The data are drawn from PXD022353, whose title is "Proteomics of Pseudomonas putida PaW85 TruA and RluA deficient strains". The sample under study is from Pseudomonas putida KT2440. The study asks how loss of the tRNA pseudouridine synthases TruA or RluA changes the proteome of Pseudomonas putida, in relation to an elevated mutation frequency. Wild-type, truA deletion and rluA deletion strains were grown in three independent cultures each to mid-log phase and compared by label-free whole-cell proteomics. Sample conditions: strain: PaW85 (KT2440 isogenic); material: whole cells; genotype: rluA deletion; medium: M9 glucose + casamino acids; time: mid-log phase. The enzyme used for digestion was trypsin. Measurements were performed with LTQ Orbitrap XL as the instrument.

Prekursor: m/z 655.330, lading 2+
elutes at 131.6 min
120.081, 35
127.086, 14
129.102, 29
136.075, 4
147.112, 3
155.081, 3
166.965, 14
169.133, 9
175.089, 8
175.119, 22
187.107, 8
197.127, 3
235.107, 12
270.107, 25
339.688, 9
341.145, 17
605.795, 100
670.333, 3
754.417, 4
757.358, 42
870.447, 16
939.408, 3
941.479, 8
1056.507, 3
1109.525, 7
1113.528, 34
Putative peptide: VPGDALSQGYFR
Estimated probability: 99%
Chemical formula: C59H88N16O18 | Matched intensity: 78% | Bond coverage: 8 of 11 | Source protein: Acyl-coenzyme A dehydrogenase (fadE, Q88LN6) | Location: 573-584 | Taxon: Pseudomonas putida
Peak labels: 120.081 is immonium F | 127.086 is int PG-CO | 136.075 is immonium Y | 155.081 is int PG | 169.133 is a2+ | 175.119 is y1+ | 197.127 is b2+ | 270.107 is int PGD | 341.145 is int PGDA | 605.795 is y11++ | 670.333 is y5+ | 757.358 is y6+ | 870.447 is y7+ | 941.479 is y8+ | 1056.507 is y9+ | 1113.528 is y10+